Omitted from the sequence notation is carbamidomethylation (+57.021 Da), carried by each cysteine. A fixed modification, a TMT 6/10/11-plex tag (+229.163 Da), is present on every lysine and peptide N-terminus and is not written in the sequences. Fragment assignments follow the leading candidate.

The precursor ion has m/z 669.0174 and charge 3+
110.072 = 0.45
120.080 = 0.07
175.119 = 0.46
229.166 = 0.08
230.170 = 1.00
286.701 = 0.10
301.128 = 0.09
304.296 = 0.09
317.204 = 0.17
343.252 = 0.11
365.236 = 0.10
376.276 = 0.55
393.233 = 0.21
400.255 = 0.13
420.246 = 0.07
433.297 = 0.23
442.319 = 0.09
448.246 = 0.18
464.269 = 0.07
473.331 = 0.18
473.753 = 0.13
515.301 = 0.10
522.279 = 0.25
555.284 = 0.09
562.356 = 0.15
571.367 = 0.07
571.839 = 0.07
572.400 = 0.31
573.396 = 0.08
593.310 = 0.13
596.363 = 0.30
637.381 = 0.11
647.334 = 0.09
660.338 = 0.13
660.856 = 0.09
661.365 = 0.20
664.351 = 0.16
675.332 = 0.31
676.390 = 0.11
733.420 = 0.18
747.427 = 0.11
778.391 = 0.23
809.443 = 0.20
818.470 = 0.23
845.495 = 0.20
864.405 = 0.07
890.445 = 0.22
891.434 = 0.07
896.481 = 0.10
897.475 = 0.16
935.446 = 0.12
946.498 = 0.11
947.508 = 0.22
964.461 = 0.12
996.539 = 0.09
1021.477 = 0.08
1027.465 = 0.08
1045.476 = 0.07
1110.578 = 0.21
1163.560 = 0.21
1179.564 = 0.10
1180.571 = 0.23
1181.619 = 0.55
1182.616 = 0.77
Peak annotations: 376.276 y1, 433.297 y2, 596.363 y3, 733.420 y4, 896.481 y5, 464.269 b2, 809.443 b5, 946.498 b6, 473.753 b6^2+, 555.284 b7^2+, 110.072 H immonium, 120.080 F immonium, 230.170 whole tag
Sequence: AYPTFHYYHYGK
Confidence: very strong
Molecular formula: C93[13C]8H135N19[15N]2O22
Precursor error: +0.2 ppm
Backbone bonds with an ion: 8 of 11
Protein match: Protein disulfide-isomerase A5 (Pdia5, Q5I0H9)
Residues: 470-481
Organism: Rattus norvegicus
Residues whose order the peaks leave open: A1-Y2, P3-F5

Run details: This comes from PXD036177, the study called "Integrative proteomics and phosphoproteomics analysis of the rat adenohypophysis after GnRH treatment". Source organism: Rattus norvegicus. Recorded for this sample: material: adenohypophysis; multiplexed conditions: negative control and GnRH (gonadorelin) treated. Peptides were produced with trypsin as the protease. Fragmentation was carried out by HCD, with Q Exactive HF as the instrument.